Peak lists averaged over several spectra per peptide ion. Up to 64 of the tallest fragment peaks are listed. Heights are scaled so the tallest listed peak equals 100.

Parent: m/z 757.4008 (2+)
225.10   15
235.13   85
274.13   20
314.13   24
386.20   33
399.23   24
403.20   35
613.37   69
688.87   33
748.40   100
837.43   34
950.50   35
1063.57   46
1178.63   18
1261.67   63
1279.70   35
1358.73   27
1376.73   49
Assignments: y3 +PMR (403.20); y5 +PL (613.37); y7 +SH (837.43); y8 +L (950.50); y9 +L (1063.57); y10 +D (1178.63); y11 +T (1279.70); y12 +P (1376.73); y12++ (688.87); b2 +HP (235.13); y3-NH3 (386.20); y12-H2O (1358.73); precursor-H2O++ (748.40)
Peptide call: HPTDLLSHPLPMR
Match confidence: 99%
Molecular formula: C67H108N20O18S; Intensity explained: 80%; Protein match: Protein bassoon (Bsn, O88778); Organism: Rattus norvegicus; Stretches of unproven order: S7-H8, P9-L10, P11-R13

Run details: Organism(s): Rattus norvegicus. Fragmentation: CID. Expect fragment mass errors of up to 0.5 m/z.